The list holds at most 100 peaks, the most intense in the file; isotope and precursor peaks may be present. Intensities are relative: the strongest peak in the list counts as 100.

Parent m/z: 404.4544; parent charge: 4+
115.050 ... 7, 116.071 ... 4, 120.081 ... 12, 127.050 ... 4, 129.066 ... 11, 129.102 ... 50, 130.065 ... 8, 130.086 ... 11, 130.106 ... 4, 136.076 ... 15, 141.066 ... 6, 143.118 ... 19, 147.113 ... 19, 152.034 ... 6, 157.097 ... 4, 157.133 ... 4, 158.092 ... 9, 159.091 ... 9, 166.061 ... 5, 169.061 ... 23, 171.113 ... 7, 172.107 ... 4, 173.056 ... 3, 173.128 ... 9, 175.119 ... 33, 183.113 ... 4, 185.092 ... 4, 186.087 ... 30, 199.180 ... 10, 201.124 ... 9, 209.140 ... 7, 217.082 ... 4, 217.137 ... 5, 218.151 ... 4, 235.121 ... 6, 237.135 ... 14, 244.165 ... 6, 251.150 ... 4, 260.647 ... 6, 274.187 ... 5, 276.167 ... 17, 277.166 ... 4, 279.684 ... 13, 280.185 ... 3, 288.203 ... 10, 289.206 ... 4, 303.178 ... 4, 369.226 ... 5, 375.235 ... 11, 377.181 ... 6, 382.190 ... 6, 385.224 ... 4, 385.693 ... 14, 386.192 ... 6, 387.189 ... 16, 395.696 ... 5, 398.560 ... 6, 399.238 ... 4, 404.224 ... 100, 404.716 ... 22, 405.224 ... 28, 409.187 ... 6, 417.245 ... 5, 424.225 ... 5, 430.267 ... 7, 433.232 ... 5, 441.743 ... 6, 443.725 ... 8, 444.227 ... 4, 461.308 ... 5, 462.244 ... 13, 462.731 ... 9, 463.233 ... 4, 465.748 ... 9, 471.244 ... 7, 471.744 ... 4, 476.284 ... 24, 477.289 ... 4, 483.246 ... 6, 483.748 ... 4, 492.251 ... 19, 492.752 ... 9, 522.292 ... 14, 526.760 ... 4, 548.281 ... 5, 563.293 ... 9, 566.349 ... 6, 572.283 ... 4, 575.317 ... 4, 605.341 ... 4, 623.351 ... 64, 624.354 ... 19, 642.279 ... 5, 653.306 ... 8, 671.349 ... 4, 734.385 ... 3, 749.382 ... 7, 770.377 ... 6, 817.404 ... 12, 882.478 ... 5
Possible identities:
1) KGDRSPEPGQTWTR (0.99)
Modified residues: none
Chemical formula: C68H107N23O23
Precursor error: -1.6 ppm
Share of listed intensity explained: 14%
Cleavages seen: 6 of 13
From protein: Neuroblast differentiation-associated protein AHNAK (AHNAK, Q09666)
Residues: 89-102
Explained peaks: {"175.119": "y1", "276.167": "y2", "462.244": "y3", "563.293": "y4", "770.377": "b7", "385.693": "b7++", "462.731": "b9++", "526.760": "b10++", "158.092": "y1-NH3", "377.181": "b7-NH3++", "159.091": "Imm-W", "386.192": "b7++ 13C", "463.233": "b9++ 13C"}

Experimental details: Species in the dataset: Homo sapiens and Mus musculus. Cleavage enzyme: trypsin. Acquired on Q Exactive.